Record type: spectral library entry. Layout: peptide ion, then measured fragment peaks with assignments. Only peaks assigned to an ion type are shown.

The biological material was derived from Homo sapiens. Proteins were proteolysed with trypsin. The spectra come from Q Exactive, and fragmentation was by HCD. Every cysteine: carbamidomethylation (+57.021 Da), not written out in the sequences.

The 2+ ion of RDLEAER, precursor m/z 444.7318
157.11 6% y1-H2O
158.09 19% y1-NH3
175.12 100% y1
286.15 4% y2-H2O
304.16 6% y2
358.17 12% y3-NH3
375.20 26% y3
385.22 4% b3
436.21 30% p-NH3 2+
504.25 16% y4
514.26 17% b4
617.33 36% y5
686.35 7% a6
714.34 21% b6
732.36 26% y6
Match probability: 0.99

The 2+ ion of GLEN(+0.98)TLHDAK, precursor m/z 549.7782
129.10 18% y1-H2O
130.09 9% y1-NH3
143.12 100% a2
147.11 12% y1
171.11 34% b2
187.14 4% int TL-CO
197.13 1% int TL-H2O
199.07 4% int N(+0.98)T-H2O
200.14 3% y2-H2O
201.12 5% y2-NH3
215.14 5% int TL
217.08 3% int N(+0.98)T
218.15 24% y2
225.10 1% int HD-CO
227.07 5% int EN(+0.98)-H2O
243.13 1% int LE
245.08 5% int EN(+0.98)
251.15 3% int LH
253.09 19% int HD
300.16 3% b3
324.13 5% int HDA
328.11 3% int EN(+0.98)T-H2O
333.18 17% y3
342.69 2% y6 2+
346.13 3% int EN(+0.98)T
352.20 1% int TLH
358.16 1% int LEN(+0.98)
366.18 7% int LHD
415.18 2% b4
437.21 2% int LHDA
452.23 5% y4-H2O
455.72 11% y8-H2O 2+
464.72 5% y8 2+
467.23 9% int N(+0.98)TLH
470.24 32% y4
516.23 3% b5
521.26 3% y9 2+
541.27 1% p-NH3 2+
583.33 14% y5
611.30 2% b6-H2O
666.35 2% y6-H2O
684.37 22% y6
766.37 2% b7
781.39 4% y7-H2O
799.40 37% y7
881.41 8% b8
910.43 18% y8-H2O
928.44 45% y8
Match probability: 0.99